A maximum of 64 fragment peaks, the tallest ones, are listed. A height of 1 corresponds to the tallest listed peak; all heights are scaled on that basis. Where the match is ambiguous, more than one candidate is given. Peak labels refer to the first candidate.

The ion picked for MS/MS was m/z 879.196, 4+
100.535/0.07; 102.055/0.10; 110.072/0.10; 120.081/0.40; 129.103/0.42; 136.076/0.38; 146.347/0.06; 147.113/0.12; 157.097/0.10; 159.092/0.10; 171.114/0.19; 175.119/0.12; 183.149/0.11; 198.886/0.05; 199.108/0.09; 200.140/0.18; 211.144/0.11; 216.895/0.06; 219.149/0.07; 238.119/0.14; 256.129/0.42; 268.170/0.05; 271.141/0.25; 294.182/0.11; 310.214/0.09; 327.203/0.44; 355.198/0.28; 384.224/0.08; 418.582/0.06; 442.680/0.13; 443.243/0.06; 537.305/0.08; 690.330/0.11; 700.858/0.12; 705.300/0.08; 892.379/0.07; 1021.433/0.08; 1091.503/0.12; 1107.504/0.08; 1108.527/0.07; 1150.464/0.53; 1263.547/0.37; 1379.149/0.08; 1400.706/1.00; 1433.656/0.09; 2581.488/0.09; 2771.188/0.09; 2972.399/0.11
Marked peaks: Imm-E (102.055), Imm-H (110.072), Imm-F (120.081), y1-H2O (129.103), Imm-Y (136.076), y1 (147.113), internal-GV (157.097), internal-IG (171.114), internal-LP-CO (183.149), internal-PT (199.108), internal-LP (211.144), internal-PTG-H2O (238.119), internal-PTG (256.129), internal-GVN (271.141), y2 (294.182), internal-VPL (310.214), internal-VNL (327.203), internal-PTGV (355.198), internal-IGVN (384.224), y4 (537.305), b5 (690.330), y11²⁺ (700.858), b7 (892.379), b8 (1021.433), y8 (1091.503), b9 (1150.464), b10 (1263.547), y11 (1400.706), b12 (1433.656)
Match: YFEHLSDEEIIGVNLPTGVPLVYEFDKDFK, 90%
Modified residues: none; Matched intensity: 80%; Backbone bonds with an ion: 11 of 29; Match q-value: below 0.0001; Neutral mass: 3512.755 Da; Order taken from the database: Y1-L5, S6-D7, I11-G12, V13-V19, P20-V22, Y23-D26, K27-D28

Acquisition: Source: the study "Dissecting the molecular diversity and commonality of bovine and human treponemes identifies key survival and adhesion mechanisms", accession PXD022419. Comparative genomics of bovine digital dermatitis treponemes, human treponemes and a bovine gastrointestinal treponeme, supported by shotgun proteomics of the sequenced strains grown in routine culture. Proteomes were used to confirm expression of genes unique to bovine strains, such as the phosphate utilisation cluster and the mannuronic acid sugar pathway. Experimental condition: material: cell pellet. The peptides come from proteins digested with trypsin. Acquisition instrument: Q Exactive.